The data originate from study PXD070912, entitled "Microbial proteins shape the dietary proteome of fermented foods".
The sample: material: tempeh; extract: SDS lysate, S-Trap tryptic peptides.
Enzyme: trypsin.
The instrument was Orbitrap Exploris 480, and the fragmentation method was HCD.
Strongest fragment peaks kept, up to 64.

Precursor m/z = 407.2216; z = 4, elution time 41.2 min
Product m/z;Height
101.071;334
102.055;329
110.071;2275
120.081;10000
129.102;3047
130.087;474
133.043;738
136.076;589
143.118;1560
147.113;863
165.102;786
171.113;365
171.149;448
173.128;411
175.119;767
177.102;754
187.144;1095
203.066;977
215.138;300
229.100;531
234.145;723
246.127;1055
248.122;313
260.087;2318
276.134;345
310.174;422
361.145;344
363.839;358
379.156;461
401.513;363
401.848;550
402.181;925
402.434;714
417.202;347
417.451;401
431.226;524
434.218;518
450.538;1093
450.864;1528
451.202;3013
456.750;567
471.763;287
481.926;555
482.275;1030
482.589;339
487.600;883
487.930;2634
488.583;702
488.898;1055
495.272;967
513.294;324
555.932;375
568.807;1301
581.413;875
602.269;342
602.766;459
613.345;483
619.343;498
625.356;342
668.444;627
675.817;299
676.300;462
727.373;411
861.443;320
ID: FQTLFKNQHGHLR (99%)
PTMs: none; Monoisotopic mass: 1624.8586 Da; Error: -0.8 ppm; Backbone bonds with an ion: 6 of 12
Peak assignments: 175.12 is y1; 619.34 is y5; 310.17 is y5(2+); 861.44 is y7; 431.23 is y7(2+); 495.27 is y8(2+); 568.81 is y9(2+); 276.13 is b2; 101.07 is Q immonium; 110.07 is H immonium; 120.08 is F immonium